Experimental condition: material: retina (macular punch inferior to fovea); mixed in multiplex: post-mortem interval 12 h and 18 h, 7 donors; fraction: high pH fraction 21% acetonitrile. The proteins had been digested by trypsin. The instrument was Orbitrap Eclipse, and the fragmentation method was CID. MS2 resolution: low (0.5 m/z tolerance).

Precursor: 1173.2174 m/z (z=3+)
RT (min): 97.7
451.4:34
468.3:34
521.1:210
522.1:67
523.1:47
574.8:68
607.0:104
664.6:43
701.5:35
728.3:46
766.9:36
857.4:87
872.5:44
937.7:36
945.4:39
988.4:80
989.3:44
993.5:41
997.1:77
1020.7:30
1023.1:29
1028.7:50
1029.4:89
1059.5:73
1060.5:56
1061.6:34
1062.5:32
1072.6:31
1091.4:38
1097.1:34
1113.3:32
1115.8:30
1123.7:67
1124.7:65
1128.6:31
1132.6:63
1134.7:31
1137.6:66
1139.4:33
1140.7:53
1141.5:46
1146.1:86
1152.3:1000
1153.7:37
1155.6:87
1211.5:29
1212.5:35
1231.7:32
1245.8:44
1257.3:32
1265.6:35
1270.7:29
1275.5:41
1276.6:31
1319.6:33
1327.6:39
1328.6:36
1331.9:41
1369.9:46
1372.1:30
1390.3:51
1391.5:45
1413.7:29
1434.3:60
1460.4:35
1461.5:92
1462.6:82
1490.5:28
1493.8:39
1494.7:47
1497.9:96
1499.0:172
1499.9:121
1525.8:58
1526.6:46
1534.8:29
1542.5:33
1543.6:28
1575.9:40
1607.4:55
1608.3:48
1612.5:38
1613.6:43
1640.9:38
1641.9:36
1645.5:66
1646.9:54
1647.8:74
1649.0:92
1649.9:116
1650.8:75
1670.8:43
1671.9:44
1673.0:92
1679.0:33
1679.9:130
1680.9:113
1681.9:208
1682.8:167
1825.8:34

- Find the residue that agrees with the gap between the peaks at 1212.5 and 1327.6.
  Observed difference: 115.1. Matching residue: aspartate (D). Residue mass: 115.0.

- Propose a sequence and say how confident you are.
  (+304.21)-YMEEMADTADAIEMATLDK(+304.21)EM(+15.99)AEER (0.98)

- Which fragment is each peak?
  1499.0 -> b21-18^2+ or b21-17^2+, 607.0 -> y7^2+, 1461.5 -> b10, 1029.4 -> y15^2+, 857.4 -> b4, 1462.6 -> b10 13C, 988.4 -> b5, 1059.5 -> b6, 1434.3 -> b20^2+, 1525.8 -> y24^2+, 1060.5 -> b6 13C, 728.3 -> b3, 872.5 -> y12^2+, 989.3 -> b5 13C, 1275.5 -> b8, 993.5 -> y14^2+, 1327.6 -> y8, 1212.5 -> y7, 1265.6 -> y20^2+, 468.3 -> b1, 1276.6 -> b8 13C

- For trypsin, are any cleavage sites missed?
  Yes, 1: after K19.

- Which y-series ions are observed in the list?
  y7, y8, y12, y14, y15, y20 and y24.

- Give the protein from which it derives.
  Dynactin subunit 1 (DCTN1, Q14203), residues 293 to 317.

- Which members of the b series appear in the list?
  b1, b3, b4, b5, b6, b8, b10 and b20.